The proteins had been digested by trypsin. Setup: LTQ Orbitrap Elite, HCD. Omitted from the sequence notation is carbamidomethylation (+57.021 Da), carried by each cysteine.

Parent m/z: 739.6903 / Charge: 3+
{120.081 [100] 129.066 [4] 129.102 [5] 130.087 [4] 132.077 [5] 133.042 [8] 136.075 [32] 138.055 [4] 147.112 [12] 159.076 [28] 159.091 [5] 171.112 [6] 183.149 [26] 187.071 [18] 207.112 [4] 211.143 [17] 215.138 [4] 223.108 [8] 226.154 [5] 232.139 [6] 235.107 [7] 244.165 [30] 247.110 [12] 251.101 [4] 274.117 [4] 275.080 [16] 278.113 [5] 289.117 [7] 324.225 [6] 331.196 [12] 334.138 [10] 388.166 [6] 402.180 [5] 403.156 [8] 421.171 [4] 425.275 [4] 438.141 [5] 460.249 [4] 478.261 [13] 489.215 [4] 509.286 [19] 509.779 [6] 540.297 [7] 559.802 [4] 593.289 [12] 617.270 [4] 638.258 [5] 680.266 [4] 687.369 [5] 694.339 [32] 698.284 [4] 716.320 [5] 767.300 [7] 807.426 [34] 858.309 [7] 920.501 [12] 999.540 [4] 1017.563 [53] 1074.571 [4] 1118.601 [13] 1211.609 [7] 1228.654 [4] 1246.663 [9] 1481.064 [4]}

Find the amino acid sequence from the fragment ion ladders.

Neutral precursor mass: 2216.049 Da, from m/z 739.6903 at charge 3+.

In the y series, reading runs from the C-terminus and begins at water plus a proton (19.018):
y1 147.112: +128.094 = K
y2 244.165: +97.053 = P
y3 331.196: +87.031 = S
y4 478.261: +147.065 = F
y5 593.289: +115.028 = D
y6 694.339: +101.050 = T
y7 807.426: +113.087 = L/I
y8 920.501: +113.075 = L/I
y9 1017.563: +97.062 = P
y10 1118.601: +101.038 = T
y11 1246.663: +128.062 = Q
From the final y ion to the full peptide (MH+): 970.39 = a gap that this step does not resolve

b series read N-terminus first; origin at a proton (1.007):
b 187.071: +186.064 = maybe W, or A + D, or E + G; order not shown
b 334.138: +147.067 = F
b 421.171: +87.033 = S
b 698.284: +277.113 = maybe N + Y; order not shown
b 858.309: +160.025 = C(+57.02)

Joining the ladders at b 858.309 and y 1246.663: 113.09 = L/I

What the steps support is [gap 186.064]FS[gap 277.113]CLQTPLLTDFSPK; they leave the rest open. Leu and Ile weigh the same, so both are written L.

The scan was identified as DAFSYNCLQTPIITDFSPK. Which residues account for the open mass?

186.064: DA, 186.064 by calculation
277.113: YN, 277.106 by calculation
Peptide mass: 2216.046 Da (calculated).

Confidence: high, 99%
Assigned peaks: 120.081 -> Imm-F, 1017.563 -> y9, 807.426 -> y7, 694.339 -> y6, 136.075 -> Imm-Y, 244.165 -> y2, 159.076 -> a2, 183.149 -> int(PI-CO), 509.286 -> y9++, 187.071 -> b2, 211.143 -> int(PI), 275.080 -> int(NC), 478.261 -> y4, 1118.601 -> y10, 331.196 -> y3, 147.112 -> y1, 920.501 -> y8, 593.289 -> y5, 334.138 -> b3, 1246.663 -> y11, 223.108 -> int(SY-CO), 133.042 -> Imm-C(cam), 403.156 -> b4-H2O, 540.297 -> int(PIITD), 858.309 -> b7, 235.107 -> int(FS), 388.166 -> int(NCL), 324.225 -> int(PII), 402.180 -> int(CLQ), 438.141 -> int(YNC), 687.369 -> int(PIITDF), 129.102 -> y1-H2O, 226.154 -> y2-H2O, 278.113 -> int(YN), 999.540 -> y9-H2O, 425.275 -> int(TPII), 1228.654 -> y11-H2O, 215.138 -> int(IT), 698.284 -> b6, 251.101 -> int(SY), 559.802 -> y10++, 421.171 -> b4, 680.266 -> b6-H2O, 207.112 -> int(FS-CO), 130.087 -> y1-NH3, 460.249 -> y4-H2O